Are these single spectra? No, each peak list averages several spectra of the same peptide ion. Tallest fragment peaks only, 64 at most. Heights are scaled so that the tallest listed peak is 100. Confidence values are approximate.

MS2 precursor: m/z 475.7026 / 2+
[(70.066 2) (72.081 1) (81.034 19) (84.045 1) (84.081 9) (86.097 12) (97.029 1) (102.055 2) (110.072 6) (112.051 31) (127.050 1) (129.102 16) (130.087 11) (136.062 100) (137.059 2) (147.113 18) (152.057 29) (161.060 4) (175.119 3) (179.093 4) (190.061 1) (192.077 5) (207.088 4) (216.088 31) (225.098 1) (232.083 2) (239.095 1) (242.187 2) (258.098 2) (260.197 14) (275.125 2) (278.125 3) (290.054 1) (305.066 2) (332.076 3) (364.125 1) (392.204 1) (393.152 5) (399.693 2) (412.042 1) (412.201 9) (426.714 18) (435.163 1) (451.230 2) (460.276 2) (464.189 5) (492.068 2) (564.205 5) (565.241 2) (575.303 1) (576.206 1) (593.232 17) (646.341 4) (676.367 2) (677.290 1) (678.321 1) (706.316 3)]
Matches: {"S[Phospho]HADAELK": "99%"}
Mods: phosphorylation on S1
Elemental formula: C36H60N11O17P
Calculated monoisotopic mass: 949.3906 Da
Organism: Escherichia coli
Fragment ions: immonium E-H2O 84.045 | immonium K-NH3 84.081 | immonium L/I 86.097 | immonium E 102.055 | immonium H 110.072 | y1-H2O 129.102 | y1-NH3 130.087 | y1 147.113 | b2-H3PO4 207.088 | y2-H2O 242.187 | y2 260.197 | b3-H3PO4 278.125 | b2 305.066 | y7++ 392.204 | b4-H3PO4 393.152 | parent-H3PO4++ 426.714 | y4 460.276 | b5-H3PO4 464.189 | y5 575.303 | b6-H3PO4 593.232 | y6 646.341 | b7-H3PO4 706.316

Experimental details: Sample origin: Escherichia coli. The fragmentation method was HCD.